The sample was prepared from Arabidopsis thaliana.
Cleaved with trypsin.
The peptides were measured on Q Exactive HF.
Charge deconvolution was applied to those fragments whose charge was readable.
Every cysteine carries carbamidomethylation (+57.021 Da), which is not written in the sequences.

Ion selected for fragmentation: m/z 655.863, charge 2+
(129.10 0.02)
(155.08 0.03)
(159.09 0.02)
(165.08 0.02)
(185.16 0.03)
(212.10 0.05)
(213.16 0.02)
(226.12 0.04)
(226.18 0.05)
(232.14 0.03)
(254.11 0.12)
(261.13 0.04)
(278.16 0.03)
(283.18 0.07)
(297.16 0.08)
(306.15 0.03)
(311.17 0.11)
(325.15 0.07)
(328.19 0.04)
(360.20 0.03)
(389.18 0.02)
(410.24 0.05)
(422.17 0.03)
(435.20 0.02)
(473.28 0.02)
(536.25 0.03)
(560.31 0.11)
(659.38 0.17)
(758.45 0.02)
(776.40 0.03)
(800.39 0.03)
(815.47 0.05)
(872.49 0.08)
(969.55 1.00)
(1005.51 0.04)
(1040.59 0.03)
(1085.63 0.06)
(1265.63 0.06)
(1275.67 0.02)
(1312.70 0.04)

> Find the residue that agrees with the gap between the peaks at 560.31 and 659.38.
The gap amounts to 99.07; the matching residue is valine (V) at residue mass 99.07.

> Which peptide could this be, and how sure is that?
QAAAPGGVVSLQGR (prob. 99%)

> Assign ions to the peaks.
  232.14 y2
  360.20 y3
  473.28 y4
  560.31 y5
  659.38 y6
  758.45 y7
  815.47 y8
  872.49 y9
  969.55 y10
  1040.59 y11
  254.11 b3-NH3
  325.15 b4-NH3
  536.25 b7-NH3
  155.08 internal-PG
  212.10 internal-PGG
  226.12 internal-APG
  297.16 internal-AAPG
  311.17 internal-AAAP
  410.24 internal-PGGVV